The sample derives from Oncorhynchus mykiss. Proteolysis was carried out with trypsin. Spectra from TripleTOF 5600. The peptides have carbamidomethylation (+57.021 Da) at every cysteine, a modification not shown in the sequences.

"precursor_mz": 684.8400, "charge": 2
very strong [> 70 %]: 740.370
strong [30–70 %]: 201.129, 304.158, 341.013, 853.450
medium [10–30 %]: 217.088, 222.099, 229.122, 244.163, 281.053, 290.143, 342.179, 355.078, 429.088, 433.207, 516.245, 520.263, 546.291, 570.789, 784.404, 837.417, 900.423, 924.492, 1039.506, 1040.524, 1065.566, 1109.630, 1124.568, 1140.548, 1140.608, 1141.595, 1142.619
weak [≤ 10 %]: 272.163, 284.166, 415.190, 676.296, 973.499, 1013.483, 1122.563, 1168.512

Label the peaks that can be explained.
304.16: y2+ +ER
433.21: y3+ +E
546.29: y4+ +I
740.37: y6+ +GH
853.45: y7+ +L
924.49: y8+ +A
1039.51: y9+ +D
520.26: y9++
1140.55: y10+ +T
570.79: y10++
229.12: b2+ +DL
415.19: y3-H2O+
1122.56: y10-H2O+

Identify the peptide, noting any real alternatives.
DLTDALGHIEER
Chance of being right: 99%

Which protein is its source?
Spectrin, beta, non-erythrocytic 5 (A0A8C7TQQ7), residues 1908 to 1919 (not unique: other genes encoding it, 1).

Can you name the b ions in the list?
b2.